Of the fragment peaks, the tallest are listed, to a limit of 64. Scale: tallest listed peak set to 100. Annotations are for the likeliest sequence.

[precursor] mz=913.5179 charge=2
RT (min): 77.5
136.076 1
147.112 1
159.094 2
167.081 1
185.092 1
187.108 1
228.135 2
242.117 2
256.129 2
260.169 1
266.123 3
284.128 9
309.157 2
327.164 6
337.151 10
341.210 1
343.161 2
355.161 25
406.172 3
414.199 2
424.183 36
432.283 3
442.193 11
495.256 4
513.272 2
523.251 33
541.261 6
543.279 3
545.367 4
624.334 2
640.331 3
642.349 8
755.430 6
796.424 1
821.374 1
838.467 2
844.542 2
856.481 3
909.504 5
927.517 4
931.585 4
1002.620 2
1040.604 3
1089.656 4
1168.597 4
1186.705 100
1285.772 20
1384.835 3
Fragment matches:
mz,ion
147.112,y1 +K
432.283,y4 +TAL
545.367,y5 +I
844.542,y8 +SLV
931.585,y9 +S
1002.620,y10 +A
1089.656,y11 +S
1186.705,y12 +P
1285.772,y13 +V
1384.835,y14 +V
284.128,b3 +[Gln->pyro-Glu]-QAT
355.161,b4 +A
442.193,b5 +S
541.261,b6 +V
640.331,b7 +V
337.151,b4-H2O
424.183,b5-H2O
523.251,b6-H2O
256.129,a3
327.164,a4
414.199,a5
167.081,internal PS-H2O
185.092,internal PS
187.108,internal SV
343.161,internal PSAS
543.279,internal PSASSL
Top candidate: [Gln->pyro-Glu]-QATASVVPSASSLVITALK
Assignment confidence: confident
Molecular formula: C81H140N20O27; Monoisotopic mass: 1825.0197 Da; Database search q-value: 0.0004; Residues the ladder does not order: Q1-T3, S12-V14, T16-L18

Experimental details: The proteins had been digested by trypsin.